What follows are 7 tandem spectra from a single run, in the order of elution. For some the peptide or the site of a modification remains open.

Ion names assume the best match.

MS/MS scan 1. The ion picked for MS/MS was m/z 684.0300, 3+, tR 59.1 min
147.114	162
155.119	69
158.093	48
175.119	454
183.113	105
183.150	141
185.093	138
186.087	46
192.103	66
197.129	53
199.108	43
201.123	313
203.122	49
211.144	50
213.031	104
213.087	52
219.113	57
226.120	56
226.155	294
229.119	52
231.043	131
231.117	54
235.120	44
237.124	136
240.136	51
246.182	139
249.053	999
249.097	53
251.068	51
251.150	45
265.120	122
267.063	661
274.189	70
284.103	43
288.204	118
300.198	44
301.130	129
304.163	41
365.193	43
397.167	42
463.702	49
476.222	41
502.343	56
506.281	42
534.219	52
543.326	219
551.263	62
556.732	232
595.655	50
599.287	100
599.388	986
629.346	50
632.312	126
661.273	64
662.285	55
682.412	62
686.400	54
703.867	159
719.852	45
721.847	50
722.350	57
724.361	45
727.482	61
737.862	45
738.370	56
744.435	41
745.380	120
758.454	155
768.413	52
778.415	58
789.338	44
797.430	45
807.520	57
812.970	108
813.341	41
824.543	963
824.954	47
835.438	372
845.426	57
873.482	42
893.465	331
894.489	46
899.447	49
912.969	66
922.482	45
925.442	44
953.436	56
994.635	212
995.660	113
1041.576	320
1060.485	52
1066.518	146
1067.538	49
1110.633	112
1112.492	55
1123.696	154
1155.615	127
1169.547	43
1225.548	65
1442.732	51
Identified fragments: 175.12 y1 +R, 288.20 y2 +L, 502.34 y4 +LT, 599.39 y5 +P, 300.20 y5 2+, 727.48 y6 +K, 824.54 y7 +P, 994.64 y9 +GL, 1123.70 y10 +E, 744.44 y13 2+ +VQH, 812.97 y14 2+ +H, 595.66 y15 3+ +C(cam), 629.35 y16 3+ +T, 265.12 b2 +YT, 661.27 b5 +C(cam)HV, 789.34 b6 +Q, 463.70 b7 2+ +H, 556.73 b9 2+ +EG, 1225.55 b10 +L, 158.09 y1-NH3, 807.52 y7-NH3, 686.40 y12-NH3 2+, 237.12 a2, 365.19 HVQ internal, 397.17 C(cam)HV internal
Peptide candidates:
1. YTC(cam)HVQHEGLPKPLTLR at M+1 - 90%
Modifications: carbamidomethylation on C3 | Neutral mass: 2049.068 Da (M+1 peak) | Order not shown by the fragments: L14-T15

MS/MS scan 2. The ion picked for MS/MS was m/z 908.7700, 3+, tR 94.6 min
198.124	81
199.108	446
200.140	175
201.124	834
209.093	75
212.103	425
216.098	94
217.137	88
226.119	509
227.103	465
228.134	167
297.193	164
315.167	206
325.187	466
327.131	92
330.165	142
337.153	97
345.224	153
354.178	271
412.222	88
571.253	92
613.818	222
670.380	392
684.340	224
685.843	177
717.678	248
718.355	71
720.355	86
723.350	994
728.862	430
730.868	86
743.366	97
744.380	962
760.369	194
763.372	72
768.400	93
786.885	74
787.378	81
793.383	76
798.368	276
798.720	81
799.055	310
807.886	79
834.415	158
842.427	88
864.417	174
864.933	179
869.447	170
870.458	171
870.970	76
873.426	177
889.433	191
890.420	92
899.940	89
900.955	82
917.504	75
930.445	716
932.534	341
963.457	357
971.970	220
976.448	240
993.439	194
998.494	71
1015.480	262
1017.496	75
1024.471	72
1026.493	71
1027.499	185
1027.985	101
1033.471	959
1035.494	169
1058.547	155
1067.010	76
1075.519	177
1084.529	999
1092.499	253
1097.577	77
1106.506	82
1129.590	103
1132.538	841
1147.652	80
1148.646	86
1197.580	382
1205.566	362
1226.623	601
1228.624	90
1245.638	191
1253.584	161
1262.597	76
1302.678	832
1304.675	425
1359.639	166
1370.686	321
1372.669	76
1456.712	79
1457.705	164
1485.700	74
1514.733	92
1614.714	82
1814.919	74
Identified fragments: 744.38 y6, 873.43 y7 +E, 930.45 y8 +G, 1058.55 y9 +K, 1129.59 y10 +A, 1226.62 y11 +P, 613.82 y11 2+, 1370.69 y13 +GS, 685.84 y13 2+, 1485.70 y14 +D, 743.37 y14 2+, 807.89 y15 2+ +E, 864.42 y16 2+ +L, 971.97 y18 2+ +QS, 1084.53 y20 2+ +PQ, 1197.58 y22 2+ +PE, 798.72 y22 3+, 201.12 b2 +SL, 330.17 b3 +E, 315.17 y5-H2O 2+, 963.46 y18-NH3 2+, 1027.50 y19-NH3 2+, 1075.52 y20-H2O 2+, 1253.58 y23-NH3 2+, 763.37 b7-H2O, 1092.50 b10-NH3, 297.19 PAK internal, 354.18 PQQ internal, 412.22 KGEP internal, 799.06 y22 3+ isotope
Peptide candidates:
1. SLEPEPQQSLEDGSPAKGEPSQAWR at M+1 - 90%
Modifications: none | Neutral mass: 2723.288 Da (M+1 peak) | Order not shown by the fragments: S1-L2, P4-E5, P6-Q7, Q8-S9, G13-S14, P20-R25

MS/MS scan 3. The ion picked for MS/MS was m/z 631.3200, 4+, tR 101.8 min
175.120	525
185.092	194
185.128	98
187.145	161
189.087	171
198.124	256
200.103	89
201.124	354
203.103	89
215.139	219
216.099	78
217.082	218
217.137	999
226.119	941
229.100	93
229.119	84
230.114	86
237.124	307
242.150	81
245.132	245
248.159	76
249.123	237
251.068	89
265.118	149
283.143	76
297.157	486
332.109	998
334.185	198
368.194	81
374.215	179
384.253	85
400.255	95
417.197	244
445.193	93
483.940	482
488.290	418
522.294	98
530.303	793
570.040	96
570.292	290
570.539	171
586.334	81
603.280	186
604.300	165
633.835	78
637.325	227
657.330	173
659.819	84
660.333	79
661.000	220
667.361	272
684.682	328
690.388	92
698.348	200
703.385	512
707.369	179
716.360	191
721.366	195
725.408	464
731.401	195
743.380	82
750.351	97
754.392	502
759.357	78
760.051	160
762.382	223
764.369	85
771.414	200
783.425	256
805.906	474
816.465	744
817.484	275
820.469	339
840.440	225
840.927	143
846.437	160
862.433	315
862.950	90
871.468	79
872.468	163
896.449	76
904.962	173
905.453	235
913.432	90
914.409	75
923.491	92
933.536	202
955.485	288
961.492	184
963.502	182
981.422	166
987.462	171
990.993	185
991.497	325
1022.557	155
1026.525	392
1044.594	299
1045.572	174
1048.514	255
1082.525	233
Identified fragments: 175.12 y1 +R, 374.22 y3 +QA, 530.30 y5 +GV, 667.36 y6 +H, 334.19 y6 2+, 754.39 y7 +S, 725.41 y13 2+, 483.94 y13 3+, 840.44 y15 2+ +DD, 904.96 y16 2+ +E, 955.49 y17 2+ +T, 637.33 y17 3+, 990.99 y18 2+ +A, 661.00 y18 3+, 1026.53 y19 2+ +A, 684.68 y19 3+, 570.04 y21 4+ +PQ, 245.13 b2 +ML, 896.45 y16-NH3 2+, 987.46 b18-H2O 2+, 217.14 a2, 297.16 PQA internal, 368.19 PQAA internal, 570.29 y21 4+ isotope, 570.54 y21 4+ 2nd isotope, 991.50 y18 2+ isotope
Peptide candidates:
1. MLPQAATEDDIRGQLQSHGVQAR at M+1 - 80%
2. MLPQ(deam)AATEDDIRGQLQSHGVQAR - 10%
Neutral mass: 2521.251 Da (M+1 peak)

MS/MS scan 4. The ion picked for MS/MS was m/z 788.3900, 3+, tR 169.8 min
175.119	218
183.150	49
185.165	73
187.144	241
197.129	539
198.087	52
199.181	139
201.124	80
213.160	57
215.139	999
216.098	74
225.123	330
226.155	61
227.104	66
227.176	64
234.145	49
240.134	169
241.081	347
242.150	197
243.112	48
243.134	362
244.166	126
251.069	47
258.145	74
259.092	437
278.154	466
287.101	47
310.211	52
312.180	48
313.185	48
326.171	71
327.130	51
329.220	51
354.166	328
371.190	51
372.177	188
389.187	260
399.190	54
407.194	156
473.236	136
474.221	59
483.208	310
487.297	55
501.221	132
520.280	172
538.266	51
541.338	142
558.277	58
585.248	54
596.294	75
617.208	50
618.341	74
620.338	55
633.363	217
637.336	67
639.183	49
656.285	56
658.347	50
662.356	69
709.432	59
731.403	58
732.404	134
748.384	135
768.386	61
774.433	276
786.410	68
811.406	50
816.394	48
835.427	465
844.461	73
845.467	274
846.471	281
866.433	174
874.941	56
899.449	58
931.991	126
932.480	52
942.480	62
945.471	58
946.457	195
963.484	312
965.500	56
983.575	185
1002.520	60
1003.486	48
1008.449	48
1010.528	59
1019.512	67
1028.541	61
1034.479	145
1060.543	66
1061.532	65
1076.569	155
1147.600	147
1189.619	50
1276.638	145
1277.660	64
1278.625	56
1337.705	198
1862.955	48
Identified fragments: 278.15 y2 +MK, 407.19 y3 +E, 520.28 y4 +L, 633.36 y5 +L, 748.38 y6 +D, 835.43 y7 +S, 963.48 y8 +Q, 1076.57 y9 +L, 1147.60 y10 +A, 1276.64 y11 +E, 874.94 y15 2+, 1060.54 y18 2+ +EEI, 243.13 b2 +EL, 372.18 b3 +E, 501.22 b4 +E, 389.19 y3-H2O, 945.47 y8-H2O, 946.46 y8-NH3, 473.24 y8-H2O 2+, 866.43 y15-NH3 2+, 225.12 b2-H2O, 354.17 b3-H2O, 483.21 b4-H2O, 596.29 b5-H2O, 215.14 a2, 198.09 QS-H2O internal, 199.18 LL-CO internal, 216.10 QS internal, 227.18 LL internal, 240.13 EK-H2O internal, 241.08 EE-H2O internal, 242.15 IQ internal, 258.15 EK internal, 259.09 EE internal, 313.19 ALQ internal, 371.19 EIQ internal, 474.22 SEKE internal
Peptide candidates:
1. ELEEIQSEKEALQSDLLEMK at M+1 - 65%
2. ELEEIQ(deam)SEKEALQSDLLEMK - 25%
Neutral mass: 2362.148 Da (M+1 peak)
Likely co-fragmented peptide: TKVIESTQDLGNDLAGVMALQR/3 at m/z 787.08, with 175.12 y1, 329.22 b3, 487.30 y4, 618.34 y5, 774.43 y7, 845.47 y8

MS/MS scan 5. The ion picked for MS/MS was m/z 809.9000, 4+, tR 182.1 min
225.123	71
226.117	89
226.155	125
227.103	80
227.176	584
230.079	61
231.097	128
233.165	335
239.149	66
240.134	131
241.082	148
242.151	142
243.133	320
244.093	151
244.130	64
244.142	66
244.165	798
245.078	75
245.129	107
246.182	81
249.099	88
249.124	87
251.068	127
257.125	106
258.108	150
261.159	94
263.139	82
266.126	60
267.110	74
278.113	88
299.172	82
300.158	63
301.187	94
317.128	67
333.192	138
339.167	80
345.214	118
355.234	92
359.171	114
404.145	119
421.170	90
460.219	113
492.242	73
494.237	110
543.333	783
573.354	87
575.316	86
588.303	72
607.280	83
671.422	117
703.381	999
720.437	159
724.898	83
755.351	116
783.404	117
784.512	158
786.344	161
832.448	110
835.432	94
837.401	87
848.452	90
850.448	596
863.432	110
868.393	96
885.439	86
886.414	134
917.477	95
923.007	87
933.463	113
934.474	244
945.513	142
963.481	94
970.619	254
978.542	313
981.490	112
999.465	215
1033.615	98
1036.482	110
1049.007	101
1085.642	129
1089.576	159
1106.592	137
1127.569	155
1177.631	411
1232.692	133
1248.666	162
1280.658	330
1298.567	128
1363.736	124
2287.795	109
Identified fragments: 244.17 y2 +PK, 345.21 y3 +T, 703.38 y6 +PFN, 850.45 y7 +F, 978.54 y8 +K, 1106.59 y9 +Q, 1177.63 y10 +A, 1248.67 y11 +A, 783.40 y14 2+ +MAN(deam), 999.47 y18 2+, 1049.01 y19 2+ +V, 227.18 b2 +IL, 355.23 b3 +Q, 226.16 y2-H2O, 588.30 y5-H2O, 832.45 y7-H2O, 1089.58 y9-NH3, 258.11 AN(deam)A internal, 359.17 PFN internal, 421.17 QEY internal, 460.22 PFNT internal, 494.24 VEHQ internal
Peptide candidates:
1. ILQEYVEHQVDDAMMAN(deam)AAQKFPFNTPK - 50%
2. ILQEYVEHQVDDAMMANAAQKFPFNTPK at M+1 - 35%
Neutral mass: 3235.571 Da

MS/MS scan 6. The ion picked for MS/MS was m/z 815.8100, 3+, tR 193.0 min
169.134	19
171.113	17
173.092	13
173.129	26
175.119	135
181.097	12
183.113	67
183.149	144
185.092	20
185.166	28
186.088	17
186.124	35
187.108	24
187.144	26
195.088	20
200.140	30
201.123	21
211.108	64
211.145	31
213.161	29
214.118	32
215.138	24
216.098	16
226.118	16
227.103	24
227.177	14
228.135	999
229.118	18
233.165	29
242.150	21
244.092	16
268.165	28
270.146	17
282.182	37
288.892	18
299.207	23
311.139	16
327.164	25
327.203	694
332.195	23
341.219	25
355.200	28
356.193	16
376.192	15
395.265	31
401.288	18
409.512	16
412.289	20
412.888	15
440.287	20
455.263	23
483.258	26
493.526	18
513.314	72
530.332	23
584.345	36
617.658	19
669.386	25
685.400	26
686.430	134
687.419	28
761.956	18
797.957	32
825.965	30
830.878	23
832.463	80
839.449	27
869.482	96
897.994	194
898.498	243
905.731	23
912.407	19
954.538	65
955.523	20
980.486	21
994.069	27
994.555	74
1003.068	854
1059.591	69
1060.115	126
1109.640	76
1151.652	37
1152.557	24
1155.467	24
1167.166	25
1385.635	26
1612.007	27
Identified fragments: 175.12 y1 +R, 401.29 y3 +LL, 530.33 y4 +E, 686.43 y5 +R, 584.35 y10 2+, 825.97 y16 2+, 869.48 y17 2+ +S, 897.99 y18 2+ +G, 954.54 y19 2+ +L, 1003.07 y20 2+ +P, 1059.59 y21 2+ +L, 228.14 b2 +IN, 327.20 b3 +V, 440.29 b4 +L, 994.07 y20-H2O 2+, 994.56 y20-NH3 2+, 211.11 b2-NH3, 200.14 a2, 299.21 a3, 412.29 a4, 171.11 LG internal, 183.15 LP-CO internal, 185.17 VL-CO internal, 186.12 NV-CO internal, 211.15 LP internal, 213.16 VL internal, 214.12 NV internal, 216.10 SGA internal, 227.18 LL internal, 242.15 GAI internal, 268.17 PLG internal, 355.20 PLGS internal, 356.19 IAGN internal, 483.26 PLGSGA internal, 898.50 y18 2+ isotope
Peptide candidates:
1. INVLPLGSGAIAGNPLGVDRELLR at M+1 - 90%
Modifications: none | Neutral mass: 2444.408 Da (M+1 peak) | Order not shown by the fragments: I1-N2, G9-N14, P15-D19

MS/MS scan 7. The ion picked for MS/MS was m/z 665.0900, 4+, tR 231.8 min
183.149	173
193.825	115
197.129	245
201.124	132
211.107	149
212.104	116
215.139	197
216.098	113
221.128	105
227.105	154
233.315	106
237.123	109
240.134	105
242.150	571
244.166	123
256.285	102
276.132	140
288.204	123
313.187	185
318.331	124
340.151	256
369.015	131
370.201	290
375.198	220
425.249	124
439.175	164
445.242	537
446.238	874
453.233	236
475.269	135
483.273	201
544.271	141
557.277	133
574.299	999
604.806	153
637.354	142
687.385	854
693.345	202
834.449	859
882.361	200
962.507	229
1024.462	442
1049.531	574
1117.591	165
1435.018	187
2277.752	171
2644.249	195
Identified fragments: 375.20 y3 +AER, 446.24 y4 +A, 574.30 y5 +Q, 687.39 y6 +L, 834.45 y7 +F, 962.51 y8 +Q, 1049.53 y9 +S, 242.15 b2 +IQ, 313.19 b3 +A, 557.28 y5-NH3, 201.12 IS internal, 216.10 SQ internal, 475.27 AFKQ internal
Peptide candidates:
1. IQASTMAFKQMEQISQFLQAAER at M+1 - 90%
Modifications: none | Neutral mass: 2656.331 Da (M+1 peak) | Order not shown by the fragments: I1-Q2, S4-I14, A21-R23

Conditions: Sample source (organism): Homo sapiens. Experimental condition: material: colon mucosa biopsy (sigmoid); clinical group: ulcerative colitis (non-inflamed tissue); method: nanoLC C18, Q Exactive Plus, positive DDA, label-free. Digest: trypsin. Frag. method: HCD.